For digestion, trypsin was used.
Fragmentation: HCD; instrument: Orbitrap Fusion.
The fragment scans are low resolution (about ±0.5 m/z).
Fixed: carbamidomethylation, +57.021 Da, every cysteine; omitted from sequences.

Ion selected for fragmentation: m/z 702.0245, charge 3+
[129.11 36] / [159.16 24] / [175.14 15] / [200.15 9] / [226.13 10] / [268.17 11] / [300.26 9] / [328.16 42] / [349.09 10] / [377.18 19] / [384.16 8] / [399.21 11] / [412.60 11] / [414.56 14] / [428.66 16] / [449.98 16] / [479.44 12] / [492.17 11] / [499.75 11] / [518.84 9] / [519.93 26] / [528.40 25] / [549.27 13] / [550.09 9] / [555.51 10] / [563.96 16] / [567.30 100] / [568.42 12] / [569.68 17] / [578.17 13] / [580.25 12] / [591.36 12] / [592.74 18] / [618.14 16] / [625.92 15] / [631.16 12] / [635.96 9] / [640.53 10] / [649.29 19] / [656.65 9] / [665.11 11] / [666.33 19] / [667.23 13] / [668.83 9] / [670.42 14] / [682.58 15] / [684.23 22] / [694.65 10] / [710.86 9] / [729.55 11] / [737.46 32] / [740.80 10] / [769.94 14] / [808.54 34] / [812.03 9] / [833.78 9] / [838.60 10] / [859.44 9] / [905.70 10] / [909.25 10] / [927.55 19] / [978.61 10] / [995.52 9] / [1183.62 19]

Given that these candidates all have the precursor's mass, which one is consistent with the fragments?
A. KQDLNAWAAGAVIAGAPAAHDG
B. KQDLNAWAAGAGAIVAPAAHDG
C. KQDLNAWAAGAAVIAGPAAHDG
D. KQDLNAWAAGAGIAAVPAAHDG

KQDLNAWAAGAGIAAVPAAHDG, choice D. Count of matched b and y ions: 14 for A, 17 for B, 16 for C and 20 for D.

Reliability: near certain
Identified fragments: 567.30 y6+, 328.16 y3+, 129.11 b2++, 808.54 y9+, 737.46 y8+, 528.40 b10++, 159.16 imm. W, 666.33 y7+, 1183.62 b12+, 927.55 b8+, 563.96 b11++, 670.42 b6+, 549.27 y6-H2O+, 568.42 y6+ iso1, 399.21 y4+, 978.61 y11+, 200.15 y4++, 300.26 b5++